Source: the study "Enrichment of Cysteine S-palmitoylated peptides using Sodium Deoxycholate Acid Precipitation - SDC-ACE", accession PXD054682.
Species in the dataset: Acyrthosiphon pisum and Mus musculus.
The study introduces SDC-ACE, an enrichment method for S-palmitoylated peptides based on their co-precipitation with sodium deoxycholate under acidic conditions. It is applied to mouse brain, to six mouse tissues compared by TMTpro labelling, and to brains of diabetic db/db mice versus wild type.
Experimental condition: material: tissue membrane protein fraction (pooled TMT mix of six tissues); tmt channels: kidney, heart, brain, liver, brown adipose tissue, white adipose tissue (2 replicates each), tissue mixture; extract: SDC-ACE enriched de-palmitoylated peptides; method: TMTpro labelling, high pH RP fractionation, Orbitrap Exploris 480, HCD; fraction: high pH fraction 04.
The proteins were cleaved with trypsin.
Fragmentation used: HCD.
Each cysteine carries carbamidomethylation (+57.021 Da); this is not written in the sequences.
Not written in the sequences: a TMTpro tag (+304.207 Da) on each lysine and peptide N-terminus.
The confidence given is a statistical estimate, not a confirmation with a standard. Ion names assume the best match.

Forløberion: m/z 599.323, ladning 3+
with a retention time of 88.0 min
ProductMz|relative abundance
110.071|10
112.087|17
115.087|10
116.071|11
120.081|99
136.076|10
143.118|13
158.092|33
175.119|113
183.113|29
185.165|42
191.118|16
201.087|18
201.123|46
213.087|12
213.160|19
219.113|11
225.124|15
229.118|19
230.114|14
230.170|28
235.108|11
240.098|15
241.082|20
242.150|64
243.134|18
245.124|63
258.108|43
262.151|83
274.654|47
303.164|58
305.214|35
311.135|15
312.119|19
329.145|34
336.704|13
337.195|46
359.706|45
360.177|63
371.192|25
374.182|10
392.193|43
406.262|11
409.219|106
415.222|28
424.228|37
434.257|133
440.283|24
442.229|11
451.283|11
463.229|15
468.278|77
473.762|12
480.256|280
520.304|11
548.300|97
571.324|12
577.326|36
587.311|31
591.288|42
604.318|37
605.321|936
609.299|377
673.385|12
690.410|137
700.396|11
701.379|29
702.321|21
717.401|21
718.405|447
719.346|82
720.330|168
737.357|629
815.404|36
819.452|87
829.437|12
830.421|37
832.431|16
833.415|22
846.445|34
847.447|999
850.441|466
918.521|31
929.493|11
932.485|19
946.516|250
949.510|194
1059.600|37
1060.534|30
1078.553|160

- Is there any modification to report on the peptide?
  The answer is no.

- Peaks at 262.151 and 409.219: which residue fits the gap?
  The spacing comes out at 147.068. That corresponds to phenylalanine (F), residue mass 147.068.

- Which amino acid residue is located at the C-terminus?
  Arginine [R].

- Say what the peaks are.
  112.087 (immonium R-17), 120.081 (immonium F), 158.092 (y1-17), 175.119 (y1), 185.165 (internal VL-28), 191.118 (internal AF-28), 201.087 (internal EA), 201.123 (internal EV-28), 213.160 (internal VL), 219.113 (internal AF), 225.124 (internal LE-18), 229.118 (internal EV), 230.114 (internal QE-28), 235.108 (internal FS), 240.098 (internal QE-18), 242.150 (internal LQ), 243.134 (internal LE), 245.124 (y2-17), 258.108 (internal QE), 262.151 (y2), 305.214 (cleaved tag), 311.135 (internal QEA-18), 329.145 (internal QEA), 360.177 (y6-18(2+)), 371.192 (internal LQE), 392.193 (y3-17), 406.262 (a1), 409.219 (y3), 434.257 (b1), 442.229 (internal LQEA), 463.229 (y4-17), 480.256 (y4), 520.304 (a2), 548.300 (b2), 577.326 (a3), 587.311 (b3-18), 591.288 (y5-18), 605.321 (b3), 609.299 (y5), 690.410 (a4), 700.396 (b4-18), 701.379 (b4-17), 718.405 (b4), 719.346 (y6-18), 720.330 (y6-17), 737.357 (y6), 819.452 (a5), 829.437 (b5-18), 830.421 (b5-17), 832.431 (y7-18), 833.415 (y7-17), 847.447 (b5), 850.441 (y7), 918.521 (a6), 929.493 (b6-17), 932.485 (y8-17), 946.516 (b6), 949.510 (y8), 1059.600 (b7), 1060.534 (y9-18), 1078.553 (y9)

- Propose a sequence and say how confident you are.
  ENGLEVLQEAFSR (prob. 0.99)